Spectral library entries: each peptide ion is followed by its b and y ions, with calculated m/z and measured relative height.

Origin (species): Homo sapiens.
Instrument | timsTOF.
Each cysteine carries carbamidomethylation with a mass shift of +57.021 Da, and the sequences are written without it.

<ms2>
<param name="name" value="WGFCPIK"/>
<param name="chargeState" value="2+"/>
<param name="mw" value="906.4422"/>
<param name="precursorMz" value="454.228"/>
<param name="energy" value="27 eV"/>
<peakList>
<pt mz="244.108" intensity="146" annotation="b2"/>
<pt mz="357.250" intensity="1000" annotation="y3"/>
<pt mz="391.176" intensity="446" annotation="b3"/>
<pt mz="517.280" intensity="484" annotation="y4"/>
<pt mz="551.207" intensity="512" annotation="b4"/>
<pt mz="664.349" intensity="219" annotation="y5"/>
<pt mz="721.370" intensity="760" annotation="y6"/>
</peakList>
</ms2>

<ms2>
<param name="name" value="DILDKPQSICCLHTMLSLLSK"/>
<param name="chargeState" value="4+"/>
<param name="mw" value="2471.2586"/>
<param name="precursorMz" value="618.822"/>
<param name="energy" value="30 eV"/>
<peakList>
<pt mz="229.118" intensity="953" annotation="b2"/>
<pt mz="234.145" intensity="387" annotation="y2"/>
<pt mz="342.202" intensity="373" annotation="b3"/>
<pt mz="547.345" intensity="606" annotation="y5"/>
<pt mz="731.864" intensity="560" annotation="y12²⁺"/>
<pt mz="791.470" intensity="480" annotation="y7"/>
<pt mz="892.517" intensity="227" annotation="y8"/>
<pt mz="895.952" intensity="667" annotation="y15²⁺"/>
<pt mz="897.468" intensity="540" annotation="b8"/>
<pt mz="944.478" intensity="1000" annotation="y16²⁺"/>
<pt mz="1010.552" intensity="293" annotation="b9"/>
<pt mz="1029.576" intensity="260" annotation="y9"/>
</peakList>
</ms2>

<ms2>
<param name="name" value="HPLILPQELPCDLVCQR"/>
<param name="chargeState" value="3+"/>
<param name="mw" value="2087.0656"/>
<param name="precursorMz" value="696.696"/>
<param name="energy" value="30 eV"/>
<peakList>
<pt mz="303.178" intensity="271" annotation="y2"/>
<pt mz="336.216" intensity="268" annotation="b6²⁺"/>
<pt mz="348.203" intensity="124" annotation="b3"/>
<pt mz="400.245" intensity="248" annotation="b7²⁺"/>
<pt mz="461.287" intensity="300" annotation="b4"/>
<pt mz="463.208" intensity="170" annotation="y3"/>
<pt mz="464.766" intensity="516" annotation="b8²⁺"/>
<pt mz="521.308" intensity="210" annotation="b9²⁺"/>
<pt mz="524.239" intensity="1000" annotation="y8²⁺"/>
<pt mz="562.277" intensity="147" annotation="y4"/>
<pt mz="569.835" intensity="360" annotation="b10²⁺"/>
<pt mz="574.371" intensity="614" annotation="b5"/>
<pt mz="580.781" intensity="193" annotation="y9²⁺"/>
<pt mz="671.424" intensity="144" annotation="b6"/>
<pt mz="675.361" intensity="98" annotation="y5"/>
<pt mz="707.363" intensity="254" annotation="b12²⁺"/>
<pt mz="757.858" intensity="251" annotation="y12²⁺"/>
<pt mz="763.905" intensity="311" annotation="b13²⁺"/>
<pt mz="790.388" intensity="265" annotation="y6"/>
<pt mz="799.482" intensity="84" annotation="b7"/>
<pt mz="813.440" intensity="254" annotation="b14²⁺"/>
<pt mz="928.525" intensity="366" annotation="b8"/>
<pt mz="950.418" intensity="254" annotation="y7"/>
<pt mz="1041.609" intensity="320" annotation="b9"/>
<pt mz="1047.471" intensity="576" annotation="y8"/>
<pt mz="1160.555" intensity="291" annotation="y9"/>
<pt mz="1289.598" intensity="219" annotation="y10"/>
</peakList>
</ms2>

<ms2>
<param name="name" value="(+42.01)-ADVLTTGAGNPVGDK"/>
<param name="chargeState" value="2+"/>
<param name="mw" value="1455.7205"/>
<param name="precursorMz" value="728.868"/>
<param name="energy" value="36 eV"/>
<peakList>
<pt mz="229.082" intensity="700" annotation="b2"/>
<pt mz="319.161" intensity="243" annotation="y3"/>
<pt mz="328.150" intensity="607" annotation="b3"/>
<pt mz="418.230" intensity="543" annotation="y4"/>
<pt mz="441.234" intensity="736" annotation="b4"/>
<pt mz="515.282" intensity="1000" annotation="y5"/>
<pt mz="542.282" intensity="443" annotation="b5"/>
<pt mz="629.325" intensity="414" annotation="y6"/>
<pt mz="643.330" intensity="843" annotation="b6"/>
<pt mz="686.347" intensity="336" annotation="y7"/>
<pt mz="700.351" intensity="400" annotation="b7"/>
<pt mz="757.384" intensity="371" annotation="y8"/>
<pt mz="771.388" intensity="336" annotation="b8"/>
<pt mz="814.405" intensity="200" annotation="y9"/>
<pt mz="828.410" intensity="322" annotation="b9"/>
<pt mz="915.453" intensity="700" annotation="y10"/>
<pt mz="1016.501" intensity="607" annotation="y11"/>
<pt mz="1039.505" intensity="436" annotation="b11"/>
<pt mz="1129.585" intensity="400" annotation="y12"/>
</peakList>
</ms2>

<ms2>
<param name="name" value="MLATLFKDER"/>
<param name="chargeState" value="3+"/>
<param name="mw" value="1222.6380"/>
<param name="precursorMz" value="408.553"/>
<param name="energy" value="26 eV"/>
<peakList>
<pt mz="347.680" intensity="551" annotation="y5²⁺"/>
<pt mz="404.222" intensity="852" annotation="y6²⁺"/>
<pt mz="417.217" intensity="259" annotation="b4"/>
<pt mz="454.745" intensity="551" annotation="y7²⁺"/>
<pt mz="677.369" intensity="569" annotation="b6"/>
<pt mz="694.352" intensity="1000" annotation="y5"/>
<pt mz="807.436" intensity="833" annotation="y6"/>
</peakList>
</ms2>

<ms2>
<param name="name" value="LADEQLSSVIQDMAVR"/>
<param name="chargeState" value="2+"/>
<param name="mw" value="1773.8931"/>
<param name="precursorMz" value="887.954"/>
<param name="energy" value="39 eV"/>
<peakList>
<pt mz="274.187" intensity="355" annotation="y2"/>
<pt mz="300.155" intensity="467" annotation="b3"/>
<pt mz="345.224" intensity="224" annotation="y3"/>
<pt mz="429.198" intensity="374" annotation="b4"/>
<pt mz="476.265" intensity="406" annotation="y4"/>
<pt mz="557.257" intensity="1000" annotation="b5"/>
<pt mz="591.292" intensity="378" annotation="y5"/>
<pt mz="670.341" intensity="771" annotation="b6"/>
<pt mz="719.350" intensity="607" annotation="y6"/>
<pt mz="757.373" intensity="215" annotation="b7"/>
<pt mz="832.435" intensity="860" annotation="y7"/>
<pt mz="844.405" intensity="369" annotation="b8"/>
<pt mz="931.503" intensity="187" annotation="y8"/>
<pt mz="943.473" intensity="346" annotation="b9"/>
<pt mz="1018.535" intensity="500" annotation="y9"/>
<pt mz="1056.557" intensity="280" annotation="b10"/>
<pt mz="1105.567" intensity="645" annotation="y10"/>
<pt mz="1184.616" intensity="168" annotation="b11"/>
<pt mz="1218.651" intensity="341" annotation="y11"/>
<pt mz="1299.643" intensity="234" annotation="b12"/>
<pt mz="1346.710" intensity="154" annotation="y12"/>
<pt mz="1501.720" intensity="341" annotation="b14"/>
<pt mz="1590.779" intensity="140" annotation="y14"/>
</peakList>
</ms2>

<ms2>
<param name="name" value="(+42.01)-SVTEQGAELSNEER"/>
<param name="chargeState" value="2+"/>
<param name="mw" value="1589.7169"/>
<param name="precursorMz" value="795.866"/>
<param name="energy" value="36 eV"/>
<peakList>
<pt mz="229.118" intensity="566" annotation="b2"/>
<pt mz="304.162" intensity="832" annotation="y2"/>
<pt mz="330.166" intensity="337" annotation="b3"/>
<pt mz="433.204" intensity="566" annotation="y3"/>
<pt mz="459.209" intensity="458" annotation="b4"/>
<pt mz="547.247" intensity="554" annotation="y4"/>
<pt mz="587.267" intensity="337" annotation="b5"/>
<pt mz="634.279" intensity="488" annotation="y5"/>
<pt mz="644.289" intensity="542" annotation="b6"/>
<pt mz="715.326" intensity="614" annotation="b7"/>
<pt mz="747.363" intensity="1000" annotation="y6"/>
<pt mz="844.368" intensity="735" annotation="b8"/>
<pt mz="876.406" intensity="374" annotation="y7"/>
<pt mz="947.443" intensity="392" annotation="y8"/>
<pt mz="957.452" intensity="343" annotation="b9"/>
<pt mz="1004.464" intensity="289" annotation="y9"/>
<pt mz="1132.523" intensity="404" annotation="y10"/>
<pt mz="1261.566" intensity="223" annotation="y11"/>
<pt mz="1362.613" intensity="277" annotation="y12"/>
</peakList>
</ms2>

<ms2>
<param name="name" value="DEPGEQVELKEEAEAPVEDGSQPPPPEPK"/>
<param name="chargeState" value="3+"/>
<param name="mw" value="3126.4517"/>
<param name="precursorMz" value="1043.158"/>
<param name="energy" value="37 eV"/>
<peakList>
<pt mz="470.261" intensity="213" annotation="y4"/>
<pt mz="567.314" intensity="310" annotation="y5"/>
<pt mz="664.366" intensity="270" annotation="y6"/>
<pt mz="727.836" intensity="822" annotation="b13²⁺"/>
<pt mz="737.365" intensity="1000" annotation="y14²⁺"/>
<pt mz="755.321" intensity="339" annotation="b7"/>
<pt mz="761.419" intensity="586" annotation="y7"/>
<pt mz="772.883" intensity="494" annotation="y15²⁺"/>
<pt mz="792.357" intensity="241" annotation="b14²⁺"/>
<pt mz="827.876" intensity="908" annotation="b15²⁺"/>
<pt mz="937.444" intensity="575" annotation="y18²⁺"/>
<pt mz="976.510" intensity="345" annotation="y9"/>
<pt mz="1033.531" intensity="448" annotation="y10"/>
<pt mz="1047.971" intensity="494" annotation="b19²⁺"/>
<pt mz="1066.013" intensity="247" annotation="y20²⁺"/>
<pt mz="1119.998" intensity="471" annotation="b21²⁺"/>
<pt mz="1148.558" intensity="368" annotation="y11"/>
<pt mz="1184.027" intensity="1000" annotation="b22²⁺"/>
<pt mz="1232.554" intensity="506" annotation="b23²⁺"/>
<pt mz="1277.601" intensity="356" annotation="y12"/>
<pt mz="1281.080" intensity="264" annotation="b24²⁺"/>
<pt mz="1365.161" intensity="351" annotation="y25²⁺"/>
<pt mz="1383.627" intensity="264" annotation="b12"/>
<pt mz="1393.672" intensity="701" annotation="y26²⁺"/>
<pt mz="1473.722" intensity="190" annotation="y14"/>
<pt mz="1544.759" intensity="299" annotation="y15"/>
<pt mz="1654.744" intensity="167" annotation="b15"/>
</peakList>
</ms2>

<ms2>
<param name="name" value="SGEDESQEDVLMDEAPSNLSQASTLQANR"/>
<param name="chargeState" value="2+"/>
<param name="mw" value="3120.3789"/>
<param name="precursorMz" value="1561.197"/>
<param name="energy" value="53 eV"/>
<peakList>
<pt mz="605.205" intensity="702" annotation="b6"/>
<pt mz="789.421" intensity="894" annotation="y7"/>
<pt mz="862.306" intensity="1000" annotation="b8"/>
<pt mz="1075.549" intensity="596" annotation="y10"/>
<pt mz="1189.485" intensity="340" annotation="b11"/>
<pt mz="1564.596" intensity="596" annotation="b14"/>
</peakList>
</ms2>

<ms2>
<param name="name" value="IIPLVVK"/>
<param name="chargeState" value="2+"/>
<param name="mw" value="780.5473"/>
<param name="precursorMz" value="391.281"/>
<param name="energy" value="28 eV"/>
<peakList>
<pt mz="246.181" intensity="391" annotation="y2"/>
<pt mz="324.228" intensity="149" annotation="b3"/>
<pt mz="345.250" intensity="198" annotation="y3"/>
<pt mz="458.334" intensity="167" annotation="y4"/>
<pt mz="555.386" intensity="1000" annotation="y5"/>
<pt mz="668.471" intensity="126" annotation="y6"/>
</peakList>
</ms2>